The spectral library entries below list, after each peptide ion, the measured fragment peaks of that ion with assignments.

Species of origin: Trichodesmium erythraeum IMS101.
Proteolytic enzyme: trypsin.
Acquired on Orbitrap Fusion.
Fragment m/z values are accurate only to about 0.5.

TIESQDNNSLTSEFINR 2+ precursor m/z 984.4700
129.19 <107>
175.15 <202> y1
187.10 <725> a2
187.41 <201>
188.16 <88>
215.12 <215> b2
242.14 <118>
281.16 <91>
289.12 <272> y2
326.10 <181> b3-H2O
344.17 <237> b3
345.13 <195>
377.24 <87>
385.16 <113> y3-NH3
402.25 <237> y3
404.10 <87>
411.05 <100>
424.16 <100>
442.12 <138>
468.26 <96>
477.40 <99>
483.27 <90>
507.11 <108>
517.26 <138>
524.15 <248>
525.15 <122>
528.18 <180>
531.26 <94> a5 or y4-H2O
542.10 <303>
549.35 <486> y4
550.14 <158>
551.35 <206>
559.17 <102> b5
565.12 <91>
571.32 <95>
590.05 <100>
592.26 <106>
593.16 <156>
610.18 <94>
634.40 <106>
660.26 <112>
664.43 <105>
678.28 <105> y5
679.30 <195>
680.31 <170>
693.97 <124>
703.06 <109>
709.56 <109>
724.29 <105>
725.27 <92>
739.30 <117>
742.25 <88>
759.69 <100>
765.40 <433> y6
766.38 <343>
789.48 <93>
807.32 <130>
808.21 <183>
810.26 <118>
813.03 <90> y14²⁺
815.03 <106>
822.49 <95>
831.59 <104>
836.19 <103>
864.66 <115>
866.40 <999> y7
867.39 <894>
868.39 <207>
919.42 <140>
979.51 <262> y8
980.49 <191> y8 M+1
990.23 <165>
1030.56 <96>
1066.59 <446> y9
1067.48 <425>
1117.24 <142>
1130.94 <89>
1140.57 <151>
1180.48 <330> y10
1181.58 <238> y10 M+1
1182.44 <100>
1182.82 <88>
1206.34 <113>
1216.51 <264>
1234.52 <95>
1235.47 <127>
1277.55 <171>
1294.56 <254> y11
1295.58 <280>
1393.66 <182>
1409.58 <307> y12
1410.57 <279> y12 M+1
1411.44 <315>
1411.99 <92>
1486.70 <99>
1537.66 <170> y13
1538.64 <88> y13 M+1
1624.73 <119> y14
1625.61 <121> y14 M+1
1753.74 <98> y15
Estimated confidence: firm

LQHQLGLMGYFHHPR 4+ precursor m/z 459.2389
129.14 <159>
136.14 <409> immonium Y
143.06 <226>
145.10 <116>
147.04 <104>
155.03 <122>
157.09 <91> y1-H2O
169.15 <95>
171.16 <81>
173.04 <79>
175.20 <281> y1
177.02 <75>
193.09 <164>
221.05 <135>
235.10 <84>
248.18 <135>
249.07 <248>
254.15 <118> y2-H2O or b4²⁺
255.12 <112>
257.14 <98>
260.18 <95>
266.15 <259>
272.16 <999> y2
273.13 <149>
273.61 <265>
275.15 <163>
285.20 <111>
288.19 <134>
296.65 <194>
316.62 <103>
325.19 <102>
347.18 <315> y5²⁺
352.11 <113>
361.16 <105> b3-H2O
377.14 <128>
378.21 <95>
379.22 <258> b3
380.18 <86> b3 M+1
390.10 <73>
392.16 <97> y3-NH3
394.12 <116>
395.06 <101>
396.26 <138>
400.23 <76>
401.09 <124>
404.13 <77>
409.19 <770> y3
410.15 <178> y3 M+1
418.26 <254>
419.10 <92>
422.16 <177>
429.15 <75> y6²⁺
436.19 <82>
447.21 <128>
457.20 <238> y7²⁺
477.17 <123>
479.20 <89> a4
503.23 <77>
505.26 <101>
507.21 <129> b4
508.13 <128>
522.71 <249>
523.20 <296> y8²⁺
523.75 <99>
531.29 <84>
546.28 <834> y4
547.22 <485>
548.21 <151>
564.24 <178>
573.26 <106>
575.23 <77>
578.23 <111>
579.27 <103>
592.28 <154>
606.19 <232>
608.24 <151> y10²⁺
614.29 <100>
632.29 <103>
642.23 <152>
643.27 <97>
650.24 <121>
660.35 <96> b6-NH3
661.33 <77>
677.34 <302> b6
678.31 <92> b6 M+1
693.28 <473> y5
694.34 <165> y5 M+1
735.27 <118>
743.44 <81>
745.32 <118>
746.32 <94>
773.35 <104>
779.25 <89>
856.40 <120> y6
857.37 <113>
913.35 <536> y7
914.37 <265> y7 M+1
1044.39 <145> y8
1045.44 <93> y8 M+1
1215.59 <74>
Estimated confidence: firm

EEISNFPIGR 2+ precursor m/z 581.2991
127.42 <134>
129.19 <120>
130.20 <207>
136.06 <151>
147.06 <141>
157.07 <151> y1-H2O
159.05 <138>
172.12 <168>
173.14 <714>
175.08 <324> y1
183.13 <191>
185.06 <128>
199.04 <167>
200.10 <174>
201.10 <284>
213.14 <194>
231.12 <150> a2
232.11 <121> y2
235.17 <121>
240.04 <229>
241.08 <178>
245.09 <143>
248.15 <145>
259.06 <367> b2
260.13 <198>
268.14 <203>
269.05 <126>
273.16 <115>
289.00 <114>
313.17 <162>
315.10 <134>
339.11 <138>
348.10 <219>
368.15 <134>
369.22 <117>
373.12 <142>
374.05 <139>
403.21 <147>
408.09 <144>
424.06 <135>
425.18 <311> y4-NH3
430.18 <289>
435.20 <162>
442.20 <999> y4
443.23 <183> y4 M+1
453.06 <157>
460.13 <181>
461.10 <156>
467.09 <134>
474.25 <114>
490.21 <218>
501.25 <117>
502.29 <113>
527.16 <159>
529.26 <256>
537.21 <147>
539.24 <172>
566.24 <152>
570.05 <145>
570.54 <118>
573.28 <356> b5
574.23 <113> b5 M+1
589.27 <374> y5
590.21 <189> y5 M+1
605.44 <120>
613.83 <145>
630.23 <206>
632.31 <126>
649.22 <168>
651.16 <115>
659.27 <133>
666.22 <121>
673.24 <132>
688.23 <149>
703.30 <400> y6
704.32 <212> y6 M+1
708.37 <120>
714.31 <113>
719.36 <169>
728.36 <163>
729.47 <126>
738.37 <223>
744.28 <118>
748.31 <161>
764.32 <134>
773.31 <251> y7-NH3
790.37 <734> y7
791.40 <390> y7 M+1
801.28 <130>
816.39 <115>
846.39 <170>
868.39 <124>
876.44 <134>
877.38 <175>
878.34 <159>
890.38 <132>
903.44 <139> y8
904.44 <153>
936.40 <330>
962.38 <479>
Estimated confidence: firm